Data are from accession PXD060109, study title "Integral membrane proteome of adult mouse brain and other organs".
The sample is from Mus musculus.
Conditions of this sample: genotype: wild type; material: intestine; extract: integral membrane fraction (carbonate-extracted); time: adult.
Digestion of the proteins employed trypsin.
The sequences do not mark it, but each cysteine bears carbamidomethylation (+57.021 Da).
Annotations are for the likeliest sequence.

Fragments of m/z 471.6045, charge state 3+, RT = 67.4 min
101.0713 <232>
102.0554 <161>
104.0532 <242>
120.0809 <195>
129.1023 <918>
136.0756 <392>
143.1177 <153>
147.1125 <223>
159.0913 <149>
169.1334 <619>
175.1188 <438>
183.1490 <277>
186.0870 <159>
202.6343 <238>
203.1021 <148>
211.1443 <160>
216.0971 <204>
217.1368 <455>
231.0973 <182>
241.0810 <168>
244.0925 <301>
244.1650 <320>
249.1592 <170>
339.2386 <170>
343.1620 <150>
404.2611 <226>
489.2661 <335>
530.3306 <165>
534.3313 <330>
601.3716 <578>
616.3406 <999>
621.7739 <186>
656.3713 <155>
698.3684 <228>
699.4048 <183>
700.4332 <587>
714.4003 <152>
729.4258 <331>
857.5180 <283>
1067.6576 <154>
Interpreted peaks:
147.1125  y1
244.1650  y2
489.2661  y5
699.4048  y7
231.0973  b2
714.4003  b6
129.1023  y1-H2O
203.1021  a2
102.0554  Imm-E
ID: TELKEIPLSSAPK, probability 0.90
Chemical formula: C63H109N15O21
Calculated monoisotopic mass: 1411.7922 Da
Bonds covered: 5 of 12
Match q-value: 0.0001
Protein: Protein SYS1 homolog (Sys1, Q78S06)
Protein positions: 141-153
Species: Mus musculus
Neutral mass: 1411.792 Da